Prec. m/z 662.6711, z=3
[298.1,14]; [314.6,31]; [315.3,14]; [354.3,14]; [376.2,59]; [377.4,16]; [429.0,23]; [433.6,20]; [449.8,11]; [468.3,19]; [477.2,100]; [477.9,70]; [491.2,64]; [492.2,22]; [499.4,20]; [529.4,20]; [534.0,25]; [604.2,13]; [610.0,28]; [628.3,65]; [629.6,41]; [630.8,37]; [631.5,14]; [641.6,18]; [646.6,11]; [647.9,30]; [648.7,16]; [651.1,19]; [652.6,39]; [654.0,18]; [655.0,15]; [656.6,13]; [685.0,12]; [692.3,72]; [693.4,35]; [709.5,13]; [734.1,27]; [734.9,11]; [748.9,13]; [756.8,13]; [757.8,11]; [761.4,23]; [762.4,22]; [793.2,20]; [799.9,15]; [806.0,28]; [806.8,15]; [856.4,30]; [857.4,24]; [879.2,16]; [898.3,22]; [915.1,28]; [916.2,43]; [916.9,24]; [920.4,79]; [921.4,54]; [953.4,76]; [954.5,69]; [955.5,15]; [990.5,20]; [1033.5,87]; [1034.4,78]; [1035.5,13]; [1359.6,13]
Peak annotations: {"y1 +K[+229.1629]": 376.2, "y2 +D": 491.2, "y3 +H": 628.3, "y3(2+)": 314.6, "y4 +C[+125.0477]": 856.4, "y4(2+)": 429.0, "y5 +P": 953.4, "y5(2+)": 477.2, "y6(2+) +L": 534.0, "y7(2+) +C[+125.0477]": 647.9, "b3 +[+229.1629]-GEL": 529.4, "b4 +Y": 692.3, "b5 +C[+125.0477]": 920.4, "b6 +L": 1033.5, "b10(2+)": 806.0, "y5-H2O(2+)": 468.3, "y1+i": 377.4, "y2+i": 492.2, "b4+i": 693.4, "b5+i": 921.4}
Rank 1: [+229.1629]-GELYC[+125.0477]LPC[+125.0477]HDK[+229.1629], probability 0.99
Formula: C83[13C]8H138N18[15N]2O25S2
Precursor error: +6.1 ppm
Intensity explained: 48%
Bond coverage: 8 of 10
Residues whose order the peaks leave open: G1-L3

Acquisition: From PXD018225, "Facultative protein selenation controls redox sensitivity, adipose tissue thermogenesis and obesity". Species of origin: Mus musculus. Proteins were proteolysed with trypsin. The measurements used LTQ Orbitrap Velos as the mass spectrometer and CID for fragmentation. Fragment tolerance: 0.5 m/z.